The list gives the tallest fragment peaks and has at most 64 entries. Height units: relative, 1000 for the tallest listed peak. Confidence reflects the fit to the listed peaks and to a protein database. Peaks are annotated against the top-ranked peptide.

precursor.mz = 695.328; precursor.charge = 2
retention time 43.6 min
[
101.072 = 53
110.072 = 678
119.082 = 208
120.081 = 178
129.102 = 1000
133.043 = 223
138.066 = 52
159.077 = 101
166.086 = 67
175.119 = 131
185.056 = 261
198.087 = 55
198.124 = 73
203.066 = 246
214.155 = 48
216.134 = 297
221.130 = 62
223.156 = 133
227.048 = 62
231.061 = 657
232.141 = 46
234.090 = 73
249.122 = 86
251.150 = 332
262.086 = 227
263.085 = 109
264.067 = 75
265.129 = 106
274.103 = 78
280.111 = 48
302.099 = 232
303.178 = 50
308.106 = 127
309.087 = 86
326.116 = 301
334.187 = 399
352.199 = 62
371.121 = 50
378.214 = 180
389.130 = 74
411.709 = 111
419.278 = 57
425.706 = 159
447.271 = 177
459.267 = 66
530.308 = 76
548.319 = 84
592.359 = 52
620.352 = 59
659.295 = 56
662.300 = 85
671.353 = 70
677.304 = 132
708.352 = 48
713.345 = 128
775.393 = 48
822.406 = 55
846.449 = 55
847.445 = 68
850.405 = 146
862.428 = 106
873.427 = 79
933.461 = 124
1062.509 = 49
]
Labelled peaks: 166.09 y(1), 326.12 y(2), 677.30 y(5), 873.43 y(7), 231.06 b(2), 302.10 b(3), 389.13 b(4), 713.35 b(7), 850.41 b(8), 425.71 b(8)^2, 308.11 y(2)-H2O, 659.30 y(5)-H2O, 371.12 b(4)-H2O, 203.07 a(2), 274.10 a(3), 822.41 a(8), 334.19 internal PVH, 352.20 internal HLT, 447.27 internal PVHL, 548.32 internal PVHLT, 708.35 internal PVHLTC(+57.02), 110.07 H immonium, 120.08 F immonium, 133.04 C(cam) immonium
Best match: DDASKPVHLTC(+57.02)F
Match confidence: 0.99
Mods: carbamidomethylation on C11 | Elemental formula: C60H92N16O20S | Explained intensity: 47% | Cleavages seen: 8 of 11 | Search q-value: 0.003 | Neutral mass: 1388.641 Da | Specificity: one end was not made by the enzyme | Residues whose order the peaks leave open: P6-V7, L9-T10

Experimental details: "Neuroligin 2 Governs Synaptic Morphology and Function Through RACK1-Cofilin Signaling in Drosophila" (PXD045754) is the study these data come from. Organism of origin: Drosophila melanogaster. Pull-down of protein complexes from Drosophila adult head lysates with GFP-Trap agarose or GST antibody plus Protein A/G agarose; trypsin digestion; LC-MS/MS on Q Exactive; searched against UniProt Drosophila proteins. Digested with trypsin. MS/MS on Q Exactive, fragmentation by HCD.